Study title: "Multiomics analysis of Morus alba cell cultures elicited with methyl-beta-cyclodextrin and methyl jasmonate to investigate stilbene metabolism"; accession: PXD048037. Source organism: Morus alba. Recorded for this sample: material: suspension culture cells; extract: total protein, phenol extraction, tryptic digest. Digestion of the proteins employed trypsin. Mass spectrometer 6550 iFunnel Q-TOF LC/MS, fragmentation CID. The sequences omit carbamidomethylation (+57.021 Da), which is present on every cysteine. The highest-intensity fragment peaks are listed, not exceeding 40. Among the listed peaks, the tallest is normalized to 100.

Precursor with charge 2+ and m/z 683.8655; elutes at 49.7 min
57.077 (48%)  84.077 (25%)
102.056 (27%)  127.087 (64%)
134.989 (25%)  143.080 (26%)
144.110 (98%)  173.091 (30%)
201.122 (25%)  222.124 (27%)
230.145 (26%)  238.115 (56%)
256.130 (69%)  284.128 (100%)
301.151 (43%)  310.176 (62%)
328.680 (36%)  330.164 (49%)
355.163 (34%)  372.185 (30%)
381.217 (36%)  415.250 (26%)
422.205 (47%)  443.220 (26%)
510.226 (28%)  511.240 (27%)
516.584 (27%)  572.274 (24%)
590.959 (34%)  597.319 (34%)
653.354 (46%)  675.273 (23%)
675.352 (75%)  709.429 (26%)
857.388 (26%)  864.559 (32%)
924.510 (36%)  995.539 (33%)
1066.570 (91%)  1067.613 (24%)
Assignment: K(carb)EAAESTLLAYK (fairly confident)
PTMs: carbamylation on K1; Formula: C60H99N15O21; Precursor mass error: +1.8 ppm; Share of listed intensity explained: 46%; Protein: 14-3-3 protein 4 (L484_008661, W9RXJ7)
Fragment assignments:
102.056 → imm. E
143.080 → int(AA)
144.110 → a1
284.128 → b2-NH3
301.151 → b2
310.176 → y2
355.163 → b3-NH3
372.185 → b3
381.217 → y3
443.220 → b4
572.274 → b5
675.352 → parent-NH3^2+
924.510 → y8
995.539 → y9
1066.570 → y10